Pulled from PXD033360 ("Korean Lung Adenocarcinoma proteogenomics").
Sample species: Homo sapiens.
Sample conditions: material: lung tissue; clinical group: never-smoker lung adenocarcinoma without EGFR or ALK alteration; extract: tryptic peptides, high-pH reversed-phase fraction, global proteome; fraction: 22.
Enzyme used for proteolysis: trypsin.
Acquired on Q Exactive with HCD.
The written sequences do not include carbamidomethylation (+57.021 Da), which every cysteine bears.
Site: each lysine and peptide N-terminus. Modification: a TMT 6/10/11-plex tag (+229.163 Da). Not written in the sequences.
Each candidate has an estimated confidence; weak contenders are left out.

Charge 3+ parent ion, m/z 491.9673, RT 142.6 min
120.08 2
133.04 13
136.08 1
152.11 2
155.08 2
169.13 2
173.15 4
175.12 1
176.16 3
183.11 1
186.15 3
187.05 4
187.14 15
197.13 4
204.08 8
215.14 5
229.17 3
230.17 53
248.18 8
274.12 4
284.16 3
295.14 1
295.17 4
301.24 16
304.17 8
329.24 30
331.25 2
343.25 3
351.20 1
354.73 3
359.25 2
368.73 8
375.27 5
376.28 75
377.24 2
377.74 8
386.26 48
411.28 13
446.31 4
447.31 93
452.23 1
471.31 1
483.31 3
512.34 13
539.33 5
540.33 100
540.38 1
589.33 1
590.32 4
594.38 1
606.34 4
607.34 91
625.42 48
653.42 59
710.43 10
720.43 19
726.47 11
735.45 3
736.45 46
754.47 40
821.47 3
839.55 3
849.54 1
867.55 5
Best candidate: VGPGLTLCAK - 99%
Mods: only the fixed ones; Monoisotopic mass: 1472.8791 Da; Precursor mass error: +0.7 ppm; Backbone bonds with an ion: 9 of 9; Protein: Napsin-A (NAPSA, O96009); Protein positions: 267-276; Protein's organism: Homo sapiens; Precursor neutral mass: 1472.880 Da
Peak labels:
y1+ +K	376.28
y2+ +A	447.31
y3+ +C	607.34
y3++	304.17
y4+ +L	720.43
y5+ +T	821.47
b1+ +V	329.24
b2+ +G	386.26
b3+ +P	483.31
b4+ +G	540.33
b5+ +L	653.42
b6+ +T	754.47
b7+ +L	867.55
y1-NH3+	359.25
y3-H2O+	589.33
y3-NH3+	590.32
b6-H2O+	736.45
b7-H2O+	849.54
a1+	301.24
a4+	512.34
a5+	625.42
a6+	726.47
a7+	839.55
internal-GP	155.08
internal-LT-CO	187.14
internal-LT-H2O	197.13
internal-LT	215.14
internal-LC	274.12
imm. C(cam)	133.04
whole tag	230.17